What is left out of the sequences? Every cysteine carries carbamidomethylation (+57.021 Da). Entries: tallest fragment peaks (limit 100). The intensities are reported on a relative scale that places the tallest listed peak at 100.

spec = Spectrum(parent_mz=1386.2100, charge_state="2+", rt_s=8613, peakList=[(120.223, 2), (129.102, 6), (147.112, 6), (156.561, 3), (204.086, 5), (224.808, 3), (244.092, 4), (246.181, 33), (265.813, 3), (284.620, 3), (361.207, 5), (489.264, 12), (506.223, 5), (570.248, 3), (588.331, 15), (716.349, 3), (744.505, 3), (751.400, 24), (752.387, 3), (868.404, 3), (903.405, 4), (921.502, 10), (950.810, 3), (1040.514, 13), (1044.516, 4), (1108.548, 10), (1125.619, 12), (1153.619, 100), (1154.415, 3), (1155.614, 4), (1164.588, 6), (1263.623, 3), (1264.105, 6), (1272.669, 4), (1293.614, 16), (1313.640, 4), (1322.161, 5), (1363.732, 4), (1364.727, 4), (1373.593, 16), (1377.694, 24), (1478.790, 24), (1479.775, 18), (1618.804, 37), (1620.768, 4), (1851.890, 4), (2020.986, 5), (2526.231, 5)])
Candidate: VEVVEERQAIPLDENEGIYVQDVK (prob. 0.99)
Modified residues: none; Molecular formula: C121H195N31O43; Monoisotopic mass: 2770.4025 Da; Error: +1.1 ppm; Bond coverage: 12 of 23; Observed mass: 2770.405 Da; Order not fixed by the main ion series: V1-E5, E6-I10, P11-L12, N15-E16, G17-I18
Annotation:
* 129.102 = y1-H2O
* 147.112 = y1
* 244.092 = internal EN
* 246.181 = y2
* 361.207 = y3
* 489.264 = y4
* 506.223 = internal YVQD
* 588.331 = y5
* 751.400 = y6
* 921.502 = y8
* 1108.548 = y19++
* 1125.619 = a10
* 1153.619 = b10
* 1164.588 = y10
* 1263.623 = b22++
* 1293.614 = y11
* 1363.732 = b12
* 1364.727 = b12 isotope
* 1377.694 = precursor-NH3++
* 1478.790 = b13
* 1618.804 = y14
* 2020.986 = b18
* 2526.231 = b22

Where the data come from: Species: Homo sapiens. Sample details: material: colorectal tissue, microdissected cells (FFPE); clinical group: adenoma. The digest was prepared with trypsin. These are HCD spectra.